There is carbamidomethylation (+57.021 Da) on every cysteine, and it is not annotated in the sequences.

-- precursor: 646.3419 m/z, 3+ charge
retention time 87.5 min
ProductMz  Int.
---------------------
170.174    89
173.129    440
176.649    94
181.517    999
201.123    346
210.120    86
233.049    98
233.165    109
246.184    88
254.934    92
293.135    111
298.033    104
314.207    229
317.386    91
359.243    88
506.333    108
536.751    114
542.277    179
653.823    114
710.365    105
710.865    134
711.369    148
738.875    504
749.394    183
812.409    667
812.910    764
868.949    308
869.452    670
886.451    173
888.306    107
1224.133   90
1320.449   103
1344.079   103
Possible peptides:
#1 SLLFGLCFLHAFVQER (confidence 90%)
PTMs: only the fixed ones
Mass error: +0.5 ppm
Matched intensity: 54%
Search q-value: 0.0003
Protein's organism: Chlamydomonas reinhardtii
Neutral mass: 1936.004 Da
Fragment ions:
- y13++ iso1, 812.910
- y13++, 812.409
- y12++, 738.875
- a2, 173.129
- b2, 201.123
- y14++, 868.949
- b3, 314.207
- y6, 749.394
- y7, 886.451
- y11++ iso2, 711.369
- y11++ iso1, 710.865
- y10++, 653.823
- y11++, 710.365

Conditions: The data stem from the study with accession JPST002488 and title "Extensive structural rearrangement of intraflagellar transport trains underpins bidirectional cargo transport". Taxon: Chlamydomonas reinhardtii. Deciliated cilia cross-linked in situ with 1 mM DSSO, acetone precipitated, reduced, alkylated, digested with trypsin/LysC, C18 desalted, fractionated by Superdex 30 size exclusion chromatography; Orbitrap Eclipse LC-MS with FAIMS at several compensation voltages. The sample: strain: CC-4422 (dhc1b-3, mt+); genotype: dhc1b-3 temperature-sensitive dynein-2 heavy chain mutant; material: cilia; treatment: 34 °C for 10 hours, in situ DSSO cross-linking; medium: Tris-acetate-phosphate (TAP); extract: DSSO cross-linked peptides, size exclusion chromatography fraction; fraction: SEC C4. Digested with trypsin. Run on Orbitrap Eclipse.